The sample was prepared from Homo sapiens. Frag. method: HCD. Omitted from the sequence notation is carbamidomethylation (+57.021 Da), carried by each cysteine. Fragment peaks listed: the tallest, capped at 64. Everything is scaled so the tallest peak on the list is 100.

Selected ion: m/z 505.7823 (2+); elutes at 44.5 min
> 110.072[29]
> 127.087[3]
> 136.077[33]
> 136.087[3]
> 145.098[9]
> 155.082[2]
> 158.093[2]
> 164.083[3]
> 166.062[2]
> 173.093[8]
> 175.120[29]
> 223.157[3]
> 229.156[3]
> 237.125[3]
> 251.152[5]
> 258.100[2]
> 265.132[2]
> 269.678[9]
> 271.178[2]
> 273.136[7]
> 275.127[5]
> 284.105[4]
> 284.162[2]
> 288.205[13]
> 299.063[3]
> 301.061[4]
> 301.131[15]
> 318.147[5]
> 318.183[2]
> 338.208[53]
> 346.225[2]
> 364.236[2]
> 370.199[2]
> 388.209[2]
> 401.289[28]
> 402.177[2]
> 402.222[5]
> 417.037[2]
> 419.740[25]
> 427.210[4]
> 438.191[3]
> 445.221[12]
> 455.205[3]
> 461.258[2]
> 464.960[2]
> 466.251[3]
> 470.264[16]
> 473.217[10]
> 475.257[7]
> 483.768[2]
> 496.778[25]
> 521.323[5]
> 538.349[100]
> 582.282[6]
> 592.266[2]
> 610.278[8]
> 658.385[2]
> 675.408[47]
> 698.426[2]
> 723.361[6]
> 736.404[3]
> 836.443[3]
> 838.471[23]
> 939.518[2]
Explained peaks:
175.120 y1 +R
288.205 y2 +I
401.289 y3 +I
538.349 y4 +H
269.678 y4²⁺
675.408 y5 +H
338.208 y5²⁺
838.471 y6 +Y
419.740 y6²⁺
939.518 y7 +T
470.264 y7²⁺
173.093 b2 +AT
473.217 b4 +YH
610.278 b5 +H
723.361 b6 +I
836.443 b7 +I
158.093 y1-NH3
271.178 y2-NH3
521.323 y4-NH3
658.385 y5-NH3
461.258 y7-H2O²⁺
155.082 b2-H2O
318.147 b3-H2O
455.205 b4-H2O
592.266 b5-H2O
145.098 a2
445.221 a4
582.282 a5
496.778 p-H2O²⁺
223.157 int HI-CO
251.152 int HI
273.136 int YH-CO
275.127 int HH
301.131 int YH
364.236 int HII
388.209 int HHI
402.177 int TYH
438.191 int YHH
110.072 imm H
136.077 imm Y
Candidate peptides:
1. ATYHHIIR	very high, 99%
Modifications: none
Formula: C46H71N15O11
Theoretical neutral mass: 1009.5457 Da
Error: +4.2 ppm
Matched intensity: 89%
Protein match: Small ribosomal subunit protein mS39 (PTCD3, Q96EY7)
Protein's organism: Homo sapiens
Order taken from the database: none